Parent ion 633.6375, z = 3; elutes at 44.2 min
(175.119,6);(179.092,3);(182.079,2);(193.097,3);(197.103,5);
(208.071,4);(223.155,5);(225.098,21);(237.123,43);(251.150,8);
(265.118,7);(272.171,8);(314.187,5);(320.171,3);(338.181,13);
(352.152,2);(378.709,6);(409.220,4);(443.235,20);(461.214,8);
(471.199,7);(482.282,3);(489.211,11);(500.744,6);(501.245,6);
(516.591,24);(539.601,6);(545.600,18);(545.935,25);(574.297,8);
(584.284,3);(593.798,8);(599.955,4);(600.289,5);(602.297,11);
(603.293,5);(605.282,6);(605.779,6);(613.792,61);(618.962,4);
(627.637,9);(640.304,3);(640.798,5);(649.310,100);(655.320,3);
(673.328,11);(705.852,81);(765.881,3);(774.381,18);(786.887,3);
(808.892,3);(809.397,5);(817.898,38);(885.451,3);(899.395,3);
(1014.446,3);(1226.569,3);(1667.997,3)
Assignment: TYSHLAPEDEEQARPR
Assignment confidence: secure
Modifications: none
Elemental formula: C80H123N25O29
Theoretical neutral mass: 1897.8919 Da
Mass error: -0.6 ppm
Bond coverage: 12 of 15
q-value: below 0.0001
Protein: Heterodisulfide reductase subunit B (hdrB, O66718)
Position in protein: 182-197
Measured neutral mass: 1897.891 Da
Marked peaks:
- 175.119: y_1
- 272.171: y_2
- 314.187: y_5(2+)
- 378.709: y_6(2+)
- 885.451: y_7
- 443.235: y_7(2+)
- 500.744: y_8(2+)
- 1226.569: y_10
- 613.792: y_10(2+)
- 649.310: y_11(2+)
- 705.852: y_12(2+)
- 774.381: y_13(2+)
- 516.591: y_13(3+)
- 817.898: y_14(2+)
- 545.600: y_14(3+)
- 599.955: y_15(3+)
- 265.118: b_2
- 352.152: b_3
- 489.211: b_4
- 602.297: b_5
- 673.328: b_6
- 1014.446: b_9
- 482.282: y_4-17
- 605.282: y_10-17(2+)
- 640.304: y_11-18(2+)
- 640.798: y_11-17(2+)
- 808.892: y_14-18(2+)
- 471.199: b_4-18
- 584.284: b_5-18
- 655.320: b_6-18
- 237.123: a_2
- 461.214: a_4
- 574.297: a_5
- 627.637: precursor-18(3+)
- 197.103: internal-SH-28
- 223.155: internal-HL-28
- 225.098: internal-SH
- 251.150: internal-HL
- 320.171: internal-SHL-18
- 338.181: internal-SHL
- 409.220: internal-SHLA
- 501.245: internal-YSHL
- 545.935: y_14(3+) isotope
- 600.289: y_15(3+) isotope
- 605.779: y_10-17(2+) isotope
- 809.397: y_14-18(2+) isotope

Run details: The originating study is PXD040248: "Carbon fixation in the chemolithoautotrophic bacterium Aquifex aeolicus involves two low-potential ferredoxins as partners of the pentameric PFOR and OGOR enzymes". The sample originates from Aquifex aeolicus. Protease used: trypsin. Acquisition details: instrument Q Exactive, fragmentation HCD.